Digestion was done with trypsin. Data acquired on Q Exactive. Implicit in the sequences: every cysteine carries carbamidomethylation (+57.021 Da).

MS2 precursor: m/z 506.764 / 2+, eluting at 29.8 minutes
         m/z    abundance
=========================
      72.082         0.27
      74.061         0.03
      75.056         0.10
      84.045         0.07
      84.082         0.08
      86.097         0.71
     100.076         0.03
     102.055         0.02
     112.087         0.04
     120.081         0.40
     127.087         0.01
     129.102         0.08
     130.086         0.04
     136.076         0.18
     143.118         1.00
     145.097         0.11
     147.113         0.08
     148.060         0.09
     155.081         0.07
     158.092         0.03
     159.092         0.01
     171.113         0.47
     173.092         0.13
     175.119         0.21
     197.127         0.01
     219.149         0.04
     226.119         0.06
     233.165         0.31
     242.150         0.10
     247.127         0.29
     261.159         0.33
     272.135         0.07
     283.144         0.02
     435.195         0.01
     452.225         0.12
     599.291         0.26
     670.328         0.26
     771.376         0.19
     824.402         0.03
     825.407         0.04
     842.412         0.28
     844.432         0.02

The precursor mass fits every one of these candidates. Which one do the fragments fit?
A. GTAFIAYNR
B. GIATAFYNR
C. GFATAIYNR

B = GIATAFYNR. Matches among the b and y ions: 2 for A, 8 for B and 2 for C.

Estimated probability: 0.99
Peak assignments: imm. T (74.061), imm. L/I (86.097), imm. R-NH3 (112.087), imm. F (120.081), imm. Y (136.076), a2 (143.118), int AT-CO (145.097), int AT-H2O (155.081), y1-NH3 (158.092), b2 (171.113), int AT (173.092), y1 (175.119), b3 (242.150), y2-NH3 (272.135), y3-NH3 (435.195), y3 (452.225), y4 (599.291), y5 (670.328), y6 (771.376), y7-H2O (824.402), y7 (842.412)